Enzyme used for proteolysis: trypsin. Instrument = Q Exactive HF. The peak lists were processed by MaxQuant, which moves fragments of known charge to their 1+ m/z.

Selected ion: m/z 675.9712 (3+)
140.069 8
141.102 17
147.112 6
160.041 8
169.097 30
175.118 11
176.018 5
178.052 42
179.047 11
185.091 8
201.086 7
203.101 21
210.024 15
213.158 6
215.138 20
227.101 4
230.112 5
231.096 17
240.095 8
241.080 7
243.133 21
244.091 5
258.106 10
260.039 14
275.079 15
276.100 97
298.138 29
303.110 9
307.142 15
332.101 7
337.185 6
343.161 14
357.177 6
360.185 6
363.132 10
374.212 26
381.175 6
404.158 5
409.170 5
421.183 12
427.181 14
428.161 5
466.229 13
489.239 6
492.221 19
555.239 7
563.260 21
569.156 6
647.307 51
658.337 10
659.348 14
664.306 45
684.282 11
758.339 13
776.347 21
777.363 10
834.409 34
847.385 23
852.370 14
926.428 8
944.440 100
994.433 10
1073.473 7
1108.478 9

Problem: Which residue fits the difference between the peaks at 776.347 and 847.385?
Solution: Peak-to-peak difference 71.038; matches alanine (A), residue mass 71.037.

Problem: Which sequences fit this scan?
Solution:
1. TEPAPAEEQEPAEGTDQAR, probability 0.99

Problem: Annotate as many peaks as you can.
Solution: y1 175.118; a2 203.101; b2 231.096; int. AEG-H2O 240.095; int. AEG 258.106; int. EPA 298.138; int. PAPA 337.185; y3 374.212; b4-H2O 381.175; int. PAEE 427.181; int. PAPAE 466.229; y4 489.239; int. PAEEQ 555.239; y6 647.307; int. PAEEQE 684.282; y7-H2O 758.339; y7 776.347; y8 847.385; y9-H2O 926.428; y9 944.440; y10 1073.473

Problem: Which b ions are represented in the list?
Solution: b2.